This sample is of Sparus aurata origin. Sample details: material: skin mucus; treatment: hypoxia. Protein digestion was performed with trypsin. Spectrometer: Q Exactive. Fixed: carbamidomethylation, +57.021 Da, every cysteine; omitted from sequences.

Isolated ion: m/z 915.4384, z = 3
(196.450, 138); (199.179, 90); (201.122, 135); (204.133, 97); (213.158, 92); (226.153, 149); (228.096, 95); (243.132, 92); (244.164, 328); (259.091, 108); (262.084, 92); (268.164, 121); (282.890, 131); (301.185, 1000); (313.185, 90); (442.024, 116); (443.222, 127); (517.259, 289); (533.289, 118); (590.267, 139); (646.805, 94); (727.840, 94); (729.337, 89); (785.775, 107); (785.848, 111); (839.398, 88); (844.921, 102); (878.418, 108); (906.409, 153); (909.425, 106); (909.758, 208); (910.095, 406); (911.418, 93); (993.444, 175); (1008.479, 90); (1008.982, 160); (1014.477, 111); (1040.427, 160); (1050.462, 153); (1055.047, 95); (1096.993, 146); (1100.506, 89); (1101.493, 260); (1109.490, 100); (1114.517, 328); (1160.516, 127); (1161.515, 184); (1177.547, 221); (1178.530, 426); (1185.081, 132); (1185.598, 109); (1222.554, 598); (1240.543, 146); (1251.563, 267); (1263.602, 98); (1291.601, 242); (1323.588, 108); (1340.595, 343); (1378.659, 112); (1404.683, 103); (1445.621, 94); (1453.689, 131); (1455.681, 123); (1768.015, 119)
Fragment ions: y(2)+ +PK = 244.164; y(3)+ +G = 301.185; y(5)+ +TD = 517.259; y(7)+ +PD = 729.337; y(8)++ +R = 443.222; y(9)+ +E = 1014.477; y(10)+ +Y = 1177.547; y(11)+ +Y = 1340.595; y(12)+ +I = 1453.689; b(7)+ = 906.409; b(8)+ +S = 993.444; b(9)+ +G = 1050.462; b(11)+ +QL = 1291.601; b(12)+ +I = 1404.683; b(16)++ = 1008.479; b(18)++ +PD = 1114.517; b(20)++ +TD = 1222.554; y(2)-H2O+ = 226.153; y(11)-NH3+ = 1323.588; y(14)-NH3++ = 839.398; b(10)-H2O+ = 1160.516; a(7)+ = 878.418; a(11)+ = 1263.602; parent-H2O+++ = 909.425; parent-NH3+++ = 909.758; parent-NH3+++ isotope = 910.095; b(16)++ isotope = 1008.982
ID: LRDFMNESGQLIYYERPDTDGPK [0.99]
Molecular formula: C120H182N32O40S | Calculated monoisotopic mass: 2743.2912 Da | Error: +0.8 ppm | Cleavages seen: 12 of 22 | From protein: Uncharacterized LOC115595801 (LOC115595801, A0A671WA99) | Species: Sparus aurata | Neutral mass: 2743.293 Da